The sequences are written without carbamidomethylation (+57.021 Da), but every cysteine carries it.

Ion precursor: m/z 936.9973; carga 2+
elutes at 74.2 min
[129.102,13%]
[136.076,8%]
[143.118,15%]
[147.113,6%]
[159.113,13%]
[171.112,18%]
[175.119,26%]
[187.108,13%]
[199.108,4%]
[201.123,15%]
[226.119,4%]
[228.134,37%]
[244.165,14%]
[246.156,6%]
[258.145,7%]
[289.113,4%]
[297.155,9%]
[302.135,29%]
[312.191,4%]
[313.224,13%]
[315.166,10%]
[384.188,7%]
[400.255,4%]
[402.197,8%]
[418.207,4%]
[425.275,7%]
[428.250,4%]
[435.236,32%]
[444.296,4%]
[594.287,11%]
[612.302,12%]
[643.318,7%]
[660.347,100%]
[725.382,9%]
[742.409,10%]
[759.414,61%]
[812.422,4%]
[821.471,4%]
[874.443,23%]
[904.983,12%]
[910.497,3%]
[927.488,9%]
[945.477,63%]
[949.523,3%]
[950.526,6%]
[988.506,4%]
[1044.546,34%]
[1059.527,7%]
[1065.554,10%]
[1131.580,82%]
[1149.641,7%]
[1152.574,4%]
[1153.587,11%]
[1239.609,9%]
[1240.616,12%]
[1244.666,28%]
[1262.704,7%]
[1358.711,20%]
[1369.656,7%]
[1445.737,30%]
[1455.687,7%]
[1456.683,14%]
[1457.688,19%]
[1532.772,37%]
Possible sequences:
1. GLGLSSNLSVADVPQPYR | 99%
PTMs: none
Molecular formula: C82H133N23O27
Theoretical neutral mass: 1871.9741 Da
Precursor mass error: +3.2 ppm
Bond coverage: 14 of 17
Order not shown by the fragments: G1-L2, P14-Q15, P16-Y17
Explained peaks: 175.119 -> y1 +R, 435.236 -> y3 +PY, 660.347 -> y5 +PQ, 759.414 -> y6 +V, 874.443 -> y7 +D, 945.477 -> y8 +A, 1044.546 -> y9 +V, 1131.580 -> y10 +S, 1244.666 -> y11 +L, 1358.711 -> y12 +N, 1445.737 -> y13 +S, 1532.772 -> y14 +S, 171.112 -> b2 +GL, 228.134 -> b3 +G, 428.250 -> b5 +LS, 742.409 -> b8 +SNL, 418.207 -> y3-NH3, 643.318 -> y5-NH3, 612.302 -> b7-NH3, 725.382 -> b8-NH3, 812.422 -> b9-NH3, 910.497 -> b10-H2O, 143.118 -> a2, 400.255 -> a5, 159.113 -> internal-SV-CO, 187.108 -> internal-SV, 201.123 -> internal-LS, 226.119 -> internal-PQ, 258.145 -> internal-GLS, 289.113 -> internal-SSN, 297.155 -> internal-SNL-H2O, 315.166 -> internal-SNL, 402.197 -> internal-LSSN, 136.076 -> imm Y

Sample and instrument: The specimen is from Myxococcus xanthus DK 1622. Recorded for this sample: strain: DK1622 derivative. The protease here was trypsin. Measured on Q Exactive.